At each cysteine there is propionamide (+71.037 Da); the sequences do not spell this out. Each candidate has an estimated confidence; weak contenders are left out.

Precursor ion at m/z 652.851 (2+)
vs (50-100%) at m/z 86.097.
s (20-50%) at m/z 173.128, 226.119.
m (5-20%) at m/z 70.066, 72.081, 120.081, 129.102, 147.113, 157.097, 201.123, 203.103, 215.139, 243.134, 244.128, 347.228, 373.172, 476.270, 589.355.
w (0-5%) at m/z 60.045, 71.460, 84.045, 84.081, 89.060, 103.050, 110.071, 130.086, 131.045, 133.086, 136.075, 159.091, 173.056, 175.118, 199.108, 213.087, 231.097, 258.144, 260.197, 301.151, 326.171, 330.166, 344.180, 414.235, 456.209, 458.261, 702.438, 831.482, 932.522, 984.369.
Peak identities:
- 147.113: y(1)
- 260.197: y(2)
- 347.228: y(3)
- 476.270: y(4)
- 589.355: y(5)
- 702.438: y(6)
- 831.482: y(7)
- 932.522: y(8)
- 131.045: b(1)
- 244.128: b(2)
- 373.172: b(3)
- 129.102: y(1)-H2O
- 130.086: y(1)-NH3
- 458.261: y(4)-H2O
- 226.119: b(2)-H2O
- 456.209: b(4)-H2O
- 103.050: a(1)
- 173.128: int(SL-CO)
- 201.123: int(SL)
- 203.103: int(ET-CO)
- 213.087: int(ET-H2O)
- 215.139: int(LE-CO)
- 231.097: int(ET)
- 243.134: int(LE)
- 326.171: int(LET-H2O)
- 330.166: int(LES)
- 344.180: int(LET)
- 60.045: immonium S
- 84.045: immonium E-H2O
- 84.081: immonium K-NH3
- 86.097: immonium L/I
Potential peptides: {"[Carbamyl]-SLETEILESLK": "90%"}
Modifications: carbamylation on the N-terminus | Chemical formula: C56H97N13O22 | Theoretical neutral mass: 1303.6871 Da | Share of listed intensity explained: 81% | Bonds covered: 10 of 10 | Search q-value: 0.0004 | From protein: Nestin (NES, P48681) | Protein's organism: Homo sapiens | Order taken from the database: none

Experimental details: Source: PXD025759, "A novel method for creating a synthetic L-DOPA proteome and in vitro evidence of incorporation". The sample analysed here came from Homo sapiens. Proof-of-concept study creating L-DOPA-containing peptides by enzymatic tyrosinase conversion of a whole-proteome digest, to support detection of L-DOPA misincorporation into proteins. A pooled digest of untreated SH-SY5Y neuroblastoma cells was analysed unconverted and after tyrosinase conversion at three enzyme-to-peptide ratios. Conditions of this sample: strain: SH-SY5Y; material: cell lysate tryptic digest (pooled, untreated cells); treatment: tyrosinase conversion; dose: tyrosinase:peptide 1:1. Digest: trypsin. Instrument | Q Exactive.